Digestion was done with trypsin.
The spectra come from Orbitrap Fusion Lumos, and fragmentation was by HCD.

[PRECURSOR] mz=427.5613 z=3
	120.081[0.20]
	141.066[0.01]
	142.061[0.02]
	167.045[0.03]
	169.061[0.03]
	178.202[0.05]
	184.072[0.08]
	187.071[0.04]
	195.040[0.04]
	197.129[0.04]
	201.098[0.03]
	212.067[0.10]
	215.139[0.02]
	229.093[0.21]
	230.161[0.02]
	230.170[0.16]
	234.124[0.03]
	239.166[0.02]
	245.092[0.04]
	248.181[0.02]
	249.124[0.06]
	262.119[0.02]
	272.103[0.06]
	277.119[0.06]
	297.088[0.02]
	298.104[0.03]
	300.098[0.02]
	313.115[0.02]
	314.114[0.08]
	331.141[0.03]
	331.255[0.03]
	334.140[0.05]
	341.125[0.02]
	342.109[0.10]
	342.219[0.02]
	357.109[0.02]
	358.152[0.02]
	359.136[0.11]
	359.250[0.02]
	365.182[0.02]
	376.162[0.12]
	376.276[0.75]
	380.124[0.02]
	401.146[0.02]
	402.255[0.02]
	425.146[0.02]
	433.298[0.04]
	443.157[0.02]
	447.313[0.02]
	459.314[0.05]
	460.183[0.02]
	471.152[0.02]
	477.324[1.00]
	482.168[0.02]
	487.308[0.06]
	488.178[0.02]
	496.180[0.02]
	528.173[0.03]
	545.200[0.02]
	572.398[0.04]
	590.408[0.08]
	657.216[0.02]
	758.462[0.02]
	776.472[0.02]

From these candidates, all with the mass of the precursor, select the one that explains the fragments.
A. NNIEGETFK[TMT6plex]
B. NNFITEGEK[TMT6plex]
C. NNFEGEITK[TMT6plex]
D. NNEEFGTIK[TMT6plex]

It is C, NNFEGEITK[TMT6plex].

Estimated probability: 0.99
Assigned peaks: y2 = 477.324, y1 = 376.276, b2 = 229.093, Imm-F = 120.081, tag ion = 230.170, b3 = 376.162, b3-NH3 = 359.136, b2-NH3 = 212.067, y3 = 590.408, internal FE-CO = 249.124, internal FE = 277.119, internal FEG = 334.140, y2-H2O = 459.314, y3-H2O = 572.398, internal EG = 187.071, internal IT-H2O = 197.129, internal NF-CO = 234.124, internal EG-H2O = 169.061, a2 = 201.098, y5-H2O = 758.462, b4-NH3 = 488.178, b5-NH3 = 545.200, y1-NH3 = 359.250, internal IT = 215.139, internal NF = 262.119, b3-H2O = 358.152, y2-H2O 2+ = 230.161, y2 2+ = 239.166, y5 = 776.472